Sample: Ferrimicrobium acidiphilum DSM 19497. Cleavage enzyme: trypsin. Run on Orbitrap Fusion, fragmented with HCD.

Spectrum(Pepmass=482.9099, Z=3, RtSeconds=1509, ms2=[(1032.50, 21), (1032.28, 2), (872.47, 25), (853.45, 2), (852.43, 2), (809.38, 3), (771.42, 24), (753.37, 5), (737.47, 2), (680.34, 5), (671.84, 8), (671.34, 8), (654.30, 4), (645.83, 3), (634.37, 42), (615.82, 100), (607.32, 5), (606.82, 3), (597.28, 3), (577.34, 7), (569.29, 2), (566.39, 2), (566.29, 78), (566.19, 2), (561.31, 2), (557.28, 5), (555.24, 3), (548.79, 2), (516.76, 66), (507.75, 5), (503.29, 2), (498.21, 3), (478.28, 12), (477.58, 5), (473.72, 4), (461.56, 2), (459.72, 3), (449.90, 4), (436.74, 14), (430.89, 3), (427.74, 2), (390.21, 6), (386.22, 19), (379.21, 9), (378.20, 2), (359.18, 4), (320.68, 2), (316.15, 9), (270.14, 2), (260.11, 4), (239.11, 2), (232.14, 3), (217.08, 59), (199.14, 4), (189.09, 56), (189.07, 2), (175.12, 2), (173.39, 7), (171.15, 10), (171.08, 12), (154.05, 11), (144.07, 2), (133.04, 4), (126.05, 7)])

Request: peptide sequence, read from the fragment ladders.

Charge 3+ and m/z 482.9099 put the neutral mass of the precursor at 1445.708 Da.

y ions, from the C-terminus, starting at water plus a proton (19.018):
y1 175.12: +156.10 = R
y2 232.14: +57.02 = G
y3 379.21: +147.07 = F
y4 478.28: +99.07 = V
y5 577.34: +99.06 = V
y6 634.37: +57.03 = G
y7 771.42: +137.05 = H
y8 872.47: +101.05 = T
y9 1032.50: +160.03 = C(+57.02)
Last y -> MH+ (whole peptide): 414.22 = a gap that this step does not resolve

Starting from a proton (1.007), the b series reads from the N-terminus:
b2 217.08: +216.07 = a mass that would fit D + T, or E + S
b3 316.15: +99.07 = V

Between the cleavages of b 316.15 and y 1032.50, by the precursor mass: 99.07 = V

Result: (216.07 Da)VVC(+57.02)THGVVFGR, incomplete where a mass is shown.

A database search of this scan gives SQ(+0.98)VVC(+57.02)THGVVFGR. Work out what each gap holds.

216.07 = SQ(+0.98) (calculated 216.075)
Peptide mass: 1445.709 Da (calculated).

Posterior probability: 99%
Peak annotations: {"immonium C(cam)": 133.04, "int(VV-CO)": 171.15, "y1": 175.12, "a2": 189.09, "int(VV)": 199.14, "b2": 217.08, "y2": 232.14, "int(TH)": 239.11, "int(VC(+57.02))": 260.11, "b3": 316.15, "int(VVC(+57.02))": 359.18, "y3": 379.21, "y7²⁺": 386.22, "y8-H2O²⁺": 427.74, "y8²⁺": 436.74, "y4": 478.28, "int(VC(+57.02)TH)": 498.21, "y9-H2O²⁺": 507.75, "y9²⁺": 516.76, "y10-H2O²⁺": 557.28, "y10²⁺": 566.29, "y5": 577.34, "y11-H2O²⁺": 606.82, "y11²⁺": 615.82, "y6": 634.37, "y12-H2O²⁺": 671.34, "y12-H2O²⁺ 13C": 671.84, "y12²⁺": 680.34, "y7": 771.42, "y8": 872.47, "y9": 1032.50}